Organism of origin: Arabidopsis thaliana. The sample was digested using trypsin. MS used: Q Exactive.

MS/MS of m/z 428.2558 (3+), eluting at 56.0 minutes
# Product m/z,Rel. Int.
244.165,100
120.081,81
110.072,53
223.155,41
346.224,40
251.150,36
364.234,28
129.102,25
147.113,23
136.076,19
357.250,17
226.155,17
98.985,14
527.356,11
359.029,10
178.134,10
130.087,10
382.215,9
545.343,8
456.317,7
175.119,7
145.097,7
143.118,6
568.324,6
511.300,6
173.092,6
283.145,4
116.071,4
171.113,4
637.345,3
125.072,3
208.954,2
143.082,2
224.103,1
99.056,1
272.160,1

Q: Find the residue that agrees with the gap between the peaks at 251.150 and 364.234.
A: The spacing comes out at 113.084. That corresponds to leucine or isoleucine (L/I), residue mass 113.084.

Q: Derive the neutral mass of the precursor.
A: With 1.00728 as the proton mass, (m/z − 1.00728) × 3 = 1281.746 Da.

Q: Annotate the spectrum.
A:
y1: 147.113
y2: 244.165
y3: 357.250
y4: 456.317
y5: 527.356
b2: 251.150
b3: 364.234
b4: 511.300
b5: 568.324
y1-H2O: 129.102
y1-NH3: 130.087
y2-H2O: 226.155
b3-H2O: 346.224
b6-H2O: 637.345
a2: 223.155
internal AV-CO: 143.118
internal TA-CO: 145.097
internal AV: 171.113
internal TA: 173.092
internal TAV: 272.160
immonium H: 110.072
immonium F: 120.081

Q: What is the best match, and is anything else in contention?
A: {"HILFGSTAVLPK": 0.99}